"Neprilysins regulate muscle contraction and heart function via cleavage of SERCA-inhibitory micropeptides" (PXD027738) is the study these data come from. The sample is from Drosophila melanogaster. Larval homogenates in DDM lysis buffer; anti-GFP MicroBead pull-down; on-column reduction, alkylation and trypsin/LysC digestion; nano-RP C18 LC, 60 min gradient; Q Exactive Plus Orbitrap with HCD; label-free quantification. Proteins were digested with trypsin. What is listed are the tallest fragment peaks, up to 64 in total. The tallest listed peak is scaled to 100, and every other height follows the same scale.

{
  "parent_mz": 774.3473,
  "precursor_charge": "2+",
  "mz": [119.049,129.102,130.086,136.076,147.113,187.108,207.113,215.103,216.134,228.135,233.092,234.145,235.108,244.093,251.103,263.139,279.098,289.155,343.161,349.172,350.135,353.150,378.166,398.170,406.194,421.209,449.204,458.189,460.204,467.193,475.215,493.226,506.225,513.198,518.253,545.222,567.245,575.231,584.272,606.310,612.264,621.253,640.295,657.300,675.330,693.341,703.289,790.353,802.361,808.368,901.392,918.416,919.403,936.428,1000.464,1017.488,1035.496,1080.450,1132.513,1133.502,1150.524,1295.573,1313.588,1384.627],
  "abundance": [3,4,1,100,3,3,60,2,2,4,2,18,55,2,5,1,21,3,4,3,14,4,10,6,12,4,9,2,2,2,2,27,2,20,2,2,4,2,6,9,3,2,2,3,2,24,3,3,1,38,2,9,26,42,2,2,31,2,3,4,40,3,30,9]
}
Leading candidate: YAYDVQDSLSGDSK [0.99]
Modifications: none
Intensity explained: 94%
Backbone bonds with an ion: 13 of 13
From protein: Ccp84Ad (Ccp84Ad, O97061)
Residues: 64-77
Organism: Drosophila melanogaster
Measured neutral mass: 1546.680 Da
Explained peaks:
y1-H2O 129.102
y1-NH3 130.086
imm Y 136.076
y1 147.113
internal DV-CO 187.108
a2 207.113
internal DV 215.103
y2-H2O 216.134
internal VQ 228.135
y2 234.145
b2 235.108
internal QD 244.093
internal YD-CO 251.103
internal YD 279.098
internal DVQ 343.161
y3 349.172
internal AYD 350.135
internal YDV 378.166
b3 398.170
y4 406.194
internal AYDV 449.204
internal DVQD 458.189
y9-NH3++ 460.204
y5-H2O 475.215
y5 493.226
internal YDVQ 506.225
b4 513.198
y10++ 518.253
a5 584.272
y6 606.310
b5 612.264
y12++ 657.300
y7-H2O 675.330
y7 693.341
y8-H2O 790.353
y8 808.368
y9-H2O 918.416
y9-NH3 919.403
y9 936.428
y10-H2O 1017.488
y10 1035.496
y11-H2O 1132.513
y11-NH3 1133.502
y11 1150.524
y12-H2O 1295.573
y12 1313.588
y13 1384.627